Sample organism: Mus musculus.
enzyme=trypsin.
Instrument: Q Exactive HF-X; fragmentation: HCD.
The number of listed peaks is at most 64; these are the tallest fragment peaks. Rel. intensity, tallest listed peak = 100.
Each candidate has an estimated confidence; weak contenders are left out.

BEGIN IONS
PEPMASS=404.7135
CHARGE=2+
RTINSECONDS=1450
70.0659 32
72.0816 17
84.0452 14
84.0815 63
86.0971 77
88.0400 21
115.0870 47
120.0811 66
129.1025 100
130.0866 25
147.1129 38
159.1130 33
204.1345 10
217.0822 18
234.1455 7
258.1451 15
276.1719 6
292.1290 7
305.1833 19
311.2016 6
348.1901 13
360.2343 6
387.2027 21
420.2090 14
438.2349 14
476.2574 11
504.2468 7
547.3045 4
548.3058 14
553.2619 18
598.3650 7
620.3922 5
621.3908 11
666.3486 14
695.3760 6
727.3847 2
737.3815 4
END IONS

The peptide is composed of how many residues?
It contains 7 residues.

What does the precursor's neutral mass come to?
The calculation (m/z − 1.00728) × 2 returns 807.412 Da.

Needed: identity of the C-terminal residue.
The residue is lysine (K).

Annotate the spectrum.
y1 +K = 147.11, y2 +G = 204.13, y3 +T = 305.18, y4 +D = 420.21, y5 +K = 548.31, y6 +F = 695.38, y6 2+ = 348.19, b4 = 504.25, y1-H2O = 129.10, y1-NH3 = 130.09, immonium K-NH3 = 84.08, immonium D = 88.04, immonium F = 120.08

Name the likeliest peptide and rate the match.
[Acetyl]-AFKDTGK (high)

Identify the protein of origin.
Small ribosomal subunit protein uS10 (Rps20, P60867), residues 2 to 8.

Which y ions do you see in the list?
y1, y2, y3, y4, y5 and y6.

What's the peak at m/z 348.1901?
The peak at m/z 348.1901 comes from y6 2+, that is, the last 6 residues (FKDTGK), charge 2+.